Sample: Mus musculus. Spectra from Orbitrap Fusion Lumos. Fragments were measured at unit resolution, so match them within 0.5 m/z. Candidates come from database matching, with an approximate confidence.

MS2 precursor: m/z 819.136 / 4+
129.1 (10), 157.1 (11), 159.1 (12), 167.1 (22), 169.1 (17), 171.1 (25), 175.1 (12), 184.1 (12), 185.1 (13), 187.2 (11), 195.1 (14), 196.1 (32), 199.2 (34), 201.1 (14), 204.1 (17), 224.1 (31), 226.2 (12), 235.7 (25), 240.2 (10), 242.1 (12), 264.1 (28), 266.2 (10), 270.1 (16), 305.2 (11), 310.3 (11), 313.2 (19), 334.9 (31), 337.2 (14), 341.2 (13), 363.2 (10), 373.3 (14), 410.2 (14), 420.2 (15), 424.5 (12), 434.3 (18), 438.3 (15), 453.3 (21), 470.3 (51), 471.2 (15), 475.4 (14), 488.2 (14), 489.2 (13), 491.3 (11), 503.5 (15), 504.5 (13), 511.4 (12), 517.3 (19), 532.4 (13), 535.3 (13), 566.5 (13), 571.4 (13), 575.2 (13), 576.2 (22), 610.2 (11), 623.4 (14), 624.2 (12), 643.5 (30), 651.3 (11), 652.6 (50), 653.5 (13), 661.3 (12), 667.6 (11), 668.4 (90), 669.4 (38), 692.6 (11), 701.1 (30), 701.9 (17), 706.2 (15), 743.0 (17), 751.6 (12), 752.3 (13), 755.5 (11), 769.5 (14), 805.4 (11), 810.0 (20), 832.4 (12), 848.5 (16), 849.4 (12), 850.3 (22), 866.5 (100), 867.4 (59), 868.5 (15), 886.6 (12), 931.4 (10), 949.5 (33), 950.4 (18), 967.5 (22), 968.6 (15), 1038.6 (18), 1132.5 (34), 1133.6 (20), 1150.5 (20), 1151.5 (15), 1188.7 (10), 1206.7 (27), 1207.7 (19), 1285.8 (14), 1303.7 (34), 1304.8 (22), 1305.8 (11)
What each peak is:
m/z 866.5: y8
m/z 668.4: y6
m/z 867.4: y8 iso1
m/z 470.3: y4
m/z 652.6: y13++
m/z 669.4: y6 iso1
m/z 1303.7: y13
m/z 1132.5: b13-H2O
m/z 949.5: b10
m/z 224.1: b3-H2O
m/z 334.9: y6++
m/z 701.1: y14++
m/z 1206.7: y12
m/z 235.7: y4++
m/z 967.5: y9
m/z 1304.8: y13 iso1
m/z 850.3: b9
m/z 167.1: b2-H2O
m/z 453.3: y4-NH3
m/z 1150.5: b13
m/z 1133.6: b13-H2O iso1
m/z 313.2: b4
m/z 1207.7: y12 iso1
m/z 950.4: b10 iso1
m/z 1038.6: y10
m/z 848.5: y8-H2O
m/z 471.2: y4 iso1
m/z 706.2: b7
m/z 968.6: y9 iso1
m/z 1151.5: b13 iso1
m/z 373.3: y3
m/z 769.5: y7
m/z 571.4: y5
m/z 575.2: b6
m/z 185.1: b2
m/z 175.1: y1
m/z 832.4: b9-H2O
m/z 242.1: b3
m/z 651.3: y6-NH3
m/z 157.1: a2 or y1-H2O
m/z 1188.7: y12-H2O
m/z 931.4: b10-H2O
Possible sequences:
1) SPGAFDMSGVGGSLAESVGS[+79.9663]PPPAATPTPTPPTR (prob. 0.65)
2) SPGAFDMSGVGGSLAES[+79.9663]VGSPPPAATPTPTPPTR (prob. 0.30)
From protein: Epsin-1 (Epn1, Q80VP1)
Organism: Mus musculus
Measured neutral mass: 3272.515 Da